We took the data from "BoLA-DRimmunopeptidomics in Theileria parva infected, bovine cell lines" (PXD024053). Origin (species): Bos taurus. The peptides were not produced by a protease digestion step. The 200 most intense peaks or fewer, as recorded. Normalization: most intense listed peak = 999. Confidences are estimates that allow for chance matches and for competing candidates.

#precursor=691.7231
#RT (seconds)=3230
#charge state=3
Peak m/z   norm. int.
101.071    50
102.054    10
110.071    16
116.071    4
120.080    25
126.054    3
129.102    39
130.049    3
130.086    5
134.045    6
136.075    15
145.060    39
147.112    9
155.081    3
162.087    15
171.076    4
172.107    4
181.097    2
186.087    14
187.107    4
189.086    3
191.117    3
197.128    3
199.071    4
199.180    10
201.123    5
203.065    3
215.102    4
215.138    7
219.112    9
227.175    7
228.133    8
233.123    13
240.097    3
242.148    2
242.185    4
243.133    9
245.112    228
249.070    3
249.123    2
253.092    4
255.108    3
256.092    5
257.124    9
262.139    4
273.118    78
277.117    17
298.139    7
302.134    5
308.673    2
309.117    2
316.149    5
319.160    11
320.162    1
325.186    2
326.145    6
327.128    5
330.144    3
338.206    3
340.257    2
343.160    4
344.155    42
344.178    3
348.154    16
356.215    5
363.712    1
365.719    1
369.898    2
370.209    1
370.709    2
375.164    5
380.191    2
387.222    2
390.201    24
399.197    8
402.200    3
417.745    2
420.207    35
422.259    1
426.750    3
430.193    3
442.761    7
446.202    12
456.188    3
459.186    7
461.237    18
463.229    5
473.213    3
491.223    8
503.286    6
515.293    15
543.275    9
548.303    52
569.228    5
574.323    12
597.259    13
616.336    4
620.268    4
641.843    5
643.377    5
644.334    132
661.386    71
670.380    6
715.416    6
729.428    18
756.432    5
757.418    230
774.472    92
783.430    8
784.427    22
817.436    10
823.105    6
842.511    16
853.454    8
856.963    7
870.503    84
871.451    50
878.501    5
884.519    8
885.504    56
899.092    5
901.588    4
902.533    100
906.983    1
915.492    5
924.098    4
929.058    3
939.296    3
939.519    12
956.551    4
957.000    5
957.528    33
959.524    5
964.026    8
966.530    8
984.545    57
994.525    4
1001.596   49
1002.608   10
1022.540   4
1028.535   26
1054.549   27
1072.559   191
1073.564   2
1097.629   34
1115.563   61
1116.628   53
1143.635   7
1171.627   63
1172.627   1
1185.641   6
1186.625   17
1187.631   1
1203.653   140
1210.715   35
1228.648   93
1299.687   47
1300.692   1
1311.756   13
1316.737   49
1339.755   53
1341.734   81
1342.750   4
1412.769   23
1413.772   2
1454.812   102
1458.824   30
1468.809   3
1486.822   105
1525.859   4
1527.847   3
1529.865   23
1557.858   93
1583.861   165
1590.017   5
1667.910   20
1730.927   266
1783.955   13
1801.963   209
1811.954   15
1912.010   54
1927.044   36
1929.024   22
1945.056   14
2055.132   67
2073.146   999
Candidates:
  SRGTIEILSDVQLIKTGDK (near certain)
Modified residues: none | Formula: C89H157N25O31 | Theoretical neutral mass: 2072.1477 Da | Mass error: -0.1 ppm | Share of listed intensity explained: 56% | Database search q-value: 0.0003 | Residues the ladder does not order: S1-I5
Explained peaks: 2073.146 [p] | 757.418 [b7] | 245.112 [y2-NH3] | 1072.559 [b10] | 1203.653 [y11] | 644.334 [b6] | 902.533 [y8] | 774.472 [y7] | 870.503 [b8] | 661.386 [y6] | 1171.627 [b11] | 885.504 [y8-NH3] | 1116.628 [y10] | 548.303 [y5] | 101.071 [immonium Q] | 1001.596 [y9] | 1316.737 [y12] | 1299.687 [b12] | 129.102 [y1-H2O] | 1927.044 [b18] | 420.207 [y4] | 957.528 [b9] | 1054.549 [b10-H2O] | 1412.769 [b13] | 729.428 [a7] | 1186.625 [y11-NH3] | 842.511 [a8] | 515.293 [b5] | 939.519 [b9-H2O] | 319.160 [y3] | 102.054 [immonium E] | 1002.608 [y9 M+1] | 147.112 [y1] | 964.026 [b18++] | 884.519 [y8-H2O] | 1143.635 [a11] | 298.139 [int(LSD-H2O)] | 442.761 [y8-H2O++] | 1185.641 [y11-H2O] | 715.416 [y13++] | 356.215 [int(IEI)] | 316.149 [int(LSD)] | 130.086 [y1-NH3] | 302.134 [y3-NH3] | 643.377 [y6-H2O] | 262.139 [y2] | 616.336 [a6] | 343.160 [int(DVQ)] | 1525.859 [b14] | 430.193 [int(SDVQ)] | 402.200 [y4-H2O] | 338.206 [int(IEI-H2O)] | 426.750 [b8-H2O++] | 1413.772 [b13 M+1] | 1073.564 [b10 M+1] | 370.209 [b7-H2O++] | 1172.627 [b11 M+1] | 1300.692 [b12 M+1] | 1187.631 [y11-NH3 M+1] | 320.162 [y3 M+1]
Another precursor seems to contribute: SGQAFELILSPRSKESVPE, charge 3, m/z 692.03; its peaks: 145.060 [b2] | 273.118 [b3] | 344.155 [b4] | 344.178 [y3] | 491.223 [b5] | 620.268 [b6] | 1028.535 [y9] | 1115.563 [y10] | 1228.648 [y11] | 1341.734 [y12] | 1454.812 [y13] | 1583.861 [y14] | 1730.927 [y15] | 1801.963 [y16]